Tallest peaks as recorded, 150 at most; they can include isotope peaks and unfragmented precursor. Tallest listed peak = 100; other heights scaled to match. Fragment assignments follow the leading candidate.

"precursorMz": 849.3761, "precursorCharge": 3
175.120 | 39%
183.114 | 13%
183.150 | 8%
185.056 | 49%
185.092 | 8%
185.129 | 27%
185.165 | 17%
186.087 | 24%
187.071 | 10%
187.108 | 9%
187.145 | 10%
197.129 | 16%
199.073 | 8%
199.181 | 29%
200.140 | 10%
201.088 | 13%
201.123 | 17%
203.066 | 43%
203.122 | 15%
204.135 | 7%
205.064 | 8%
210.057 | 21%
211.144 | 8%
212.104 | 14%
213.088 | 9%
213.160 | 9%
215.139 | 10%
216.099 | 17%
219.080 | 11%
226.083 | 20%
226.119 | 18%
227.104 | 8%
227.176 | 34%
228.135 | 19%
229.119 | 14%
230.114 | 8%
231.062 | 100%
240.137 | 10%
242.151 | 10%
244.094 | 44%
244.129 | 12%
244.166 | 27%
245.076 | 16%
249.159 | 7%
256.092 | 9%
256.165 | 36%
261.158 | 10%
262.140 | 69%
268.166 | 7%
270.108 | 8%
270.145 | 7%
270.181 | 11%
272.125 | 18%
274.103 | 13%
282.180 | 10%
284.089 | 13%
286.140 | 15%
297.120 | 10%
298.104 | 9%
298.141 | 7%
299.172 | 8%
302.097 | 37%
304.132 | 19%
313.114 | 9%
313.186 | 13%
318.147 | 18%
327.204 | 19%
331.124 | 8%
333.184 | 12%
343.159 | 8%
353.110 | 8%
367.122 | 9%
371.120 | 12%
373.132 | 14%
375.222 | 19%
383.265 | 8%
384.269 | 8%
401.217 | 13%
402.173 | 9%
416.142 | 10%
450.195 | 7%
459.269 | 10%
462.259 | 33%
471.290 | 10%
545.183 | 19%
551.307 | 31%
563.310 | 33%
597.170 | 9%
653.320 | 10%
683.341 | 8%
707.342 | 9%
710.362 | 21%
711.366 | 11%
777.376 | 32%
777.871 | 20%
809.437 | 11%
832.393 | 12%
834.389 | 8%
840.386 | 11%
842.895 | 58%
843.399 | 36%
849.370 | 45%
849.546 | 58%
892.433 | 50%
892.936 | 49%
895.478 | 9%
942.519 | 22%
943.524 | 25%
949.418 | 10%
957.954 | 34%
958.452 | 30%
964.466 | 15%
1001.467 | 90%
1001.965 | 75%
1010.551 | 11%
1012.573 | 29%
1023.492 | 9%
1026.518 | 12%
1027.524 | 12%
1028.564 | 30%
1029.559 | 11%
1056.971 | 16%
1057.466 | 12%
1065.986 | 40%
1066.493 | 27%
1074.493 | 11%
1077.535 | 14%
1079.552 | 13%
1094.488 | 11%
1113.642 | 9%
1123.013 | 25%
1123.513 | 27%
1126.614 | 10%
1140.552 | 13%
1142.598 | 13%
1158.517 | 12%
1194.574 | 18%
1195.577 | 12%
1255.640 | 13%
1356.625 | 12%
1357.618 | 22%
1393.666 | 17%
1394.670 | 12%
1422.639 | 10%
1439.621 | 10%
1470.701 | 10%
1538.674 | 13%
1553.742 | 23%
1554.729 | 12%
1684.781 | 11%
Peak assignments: 262.140 y2; 375.222 y3; 462.259 y4; 563.310 y5; 710.362 y6; 809.437 y7; 1553.742 y13; 777.376 y13++; 1684.781 y14; 842.895 y14++; 892.433 y15++; 957.954 y16++; 1001.467 y17++; 1065.986 y18++; 1123.013 y19++; 1158.517 y20++; 231.062 b2; 302.097 b3; 416.142 b4; 545.183 b5; 244.129 y2-H2O; 653.320 y11-H2O++; 834.389 y14-NH3++; 1056.971 y18-H2O++; 284.089 b3-H2O; 203.066 a2; 274.103 a3; 849.370 precursor+++; 313.114 int(NES-H2O); 318.147 int(SMV); 331.124 int(NES); 711.366 y6 isotope; 843.399 y14++ isotope; 892.936 y15++ isotope; 958.452 y16++ isotope; 1001.965 y17++ isotope; 1057.466 y18-H2O++ isotope; 1066.493 y18++ isotope; 1123.513 y19++ isotope
Candidate: DDANESMVMTEEDRNVFTSIDK (confidence 99%)
Calculated monoisotopic mass: 2545.0948 Da; Error: +4.6 ppm; Intensity explained: 42%; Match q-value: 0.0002; Source protein: DNA topoisomerase 2 top-2 (top-2, Q23670); Measured neutral mass: 2545.106 Da; Order taken from the database: T10-N15, D21-K22

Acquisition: Organisms in this study: Caenorhabditis elegans and Homo sapiens. Digestion of the proteins employed trypsin. The fragmentation method was HCD, and the measurements were made on Q Exactive HF.